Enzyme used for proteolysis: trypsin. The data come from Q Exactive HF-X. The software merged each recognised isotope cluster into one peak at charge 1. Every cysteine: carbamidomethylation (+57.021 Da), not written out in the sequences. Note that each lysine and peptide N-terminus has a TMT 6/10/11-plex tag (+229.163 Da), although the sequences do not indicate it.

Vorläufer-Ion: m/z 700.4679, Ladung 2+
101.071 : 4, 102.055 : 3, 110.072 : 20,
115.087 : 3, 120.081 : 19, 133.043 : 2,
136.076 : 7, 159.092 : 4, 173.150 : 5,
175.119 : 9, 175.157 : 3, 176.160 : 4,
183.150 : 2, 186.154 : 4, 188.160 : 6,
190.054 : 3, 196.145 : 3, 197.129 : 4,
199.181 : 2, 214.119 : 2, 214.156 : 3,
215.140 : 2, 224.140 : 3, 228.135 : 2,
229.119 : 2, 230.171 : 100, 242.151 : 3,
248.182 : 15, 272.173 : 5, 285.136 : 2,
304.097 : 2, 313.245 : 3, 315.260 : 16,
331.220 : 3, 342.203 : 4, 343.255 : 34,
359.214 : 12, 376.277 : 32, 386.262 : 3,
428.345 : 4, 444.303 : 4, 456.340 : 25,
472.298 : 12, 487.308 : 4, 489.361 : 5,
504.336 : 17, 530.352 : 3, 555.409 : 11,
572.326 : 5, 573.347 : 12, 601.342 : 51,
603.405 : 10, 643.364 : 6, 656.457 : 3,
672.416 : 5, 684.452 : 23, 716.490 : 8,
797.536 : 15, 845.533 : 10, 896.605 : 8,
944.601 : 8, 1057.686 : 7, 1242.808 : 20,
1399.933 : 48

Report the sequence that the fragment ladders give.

The precursor appears at m/z 700.4679 with charge 2+; its neutral mass is 1398.921 Da.

Stepping through the y ions from the C-terminus, beginning from water plus a proton (19.018):
y1 376.277: +357.259 = K(+229.16)
y2 504.336: +128.059 = Q
y3 603.405: +99.069 = V
y4 716.490: +113.085 = L/I
y5 845.533: +129.043 = E
y6 944.601: +99.068 = V
y7 1057.686: +113.085 = L/I
Subtract the last y ion from the whole peptide (MH+): 342.24 = L/I with the terminal +229.16

Reading the b ions from the N-terminus, with a proton (1.007) as the start:
b1 343.255: +342.248 = L/I with the terminal +229.16
b2 456.340: +113.085 = L/I
b3 555.409: +99.069 = V
b4 684.452: +129.043 = E
b5 797.536: +113.084 = L/I
b6 896.605: +99.069 = V
Last b ion to MH+ minus water: 485.31 = a gap, perhaps K(+229.16) + Q

Record: peptide LLVELVQK, matched; mass 1398.922 Da, calculated. The ladders do not distinguish L from I.

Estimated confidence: 99%
Peaks accounted for: y1 +K at 376.277; y2 +Q at 504.336; y3 +V at 603.405; y4 +L at 716.490; y5 +E at 845.533; y6 +V at 944.601; y7 +L at 1057.686; b1 +L at 343.255; b2 +L at 456.340; b3 +V at 555.409; b4 +E at 684.452; b5 +L at 797.536; b6 +V at 896.605; y2-NH3 at 487.308; a1 at 315.260; a2 at 428.345; a4 at 656.457; precursor at 1399.933; internal-LVE at 342.203; Imm-Q at 101.071; Imm-E at 102.055; tag ion at 230.171